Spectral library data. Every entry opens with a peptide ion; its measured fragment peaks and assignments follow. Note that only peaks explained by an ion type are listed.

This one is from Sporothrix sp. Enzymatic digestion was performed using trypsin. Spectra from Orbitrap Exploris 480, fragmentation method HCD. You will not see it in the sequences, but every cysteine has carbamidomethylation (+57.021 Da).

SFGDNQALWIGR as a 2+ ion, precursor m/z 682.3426
120.081 / 100.0 imm(F)
175.119 / 59.4 y1
207.113 / 70.8 a2
232.140 / 28.4 y2
345.222 / 15.8 y3
531.306 / 34.6 y4
644.391 / 23.8 y5
715.427 / 31.0 y6
1129.580 / 31.4 y10
Confidence: 0.99

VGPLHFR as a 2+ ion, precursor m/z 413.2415
120.081 / 100.0 imm(F)
129.102 / 98.6 a2
157.096 / 13.7 b2
175.119 / 59.1 y1
254.151 / 14.4 b3
322.188 / 13.8 y2
335.200 / 18.9 y5²⁺
363.708 / 26.5 y6²⁺
459.248 / 30.3 y3
572.331 / 19.3 y4
726.408 / 20.4 y6
Confidence: 0.99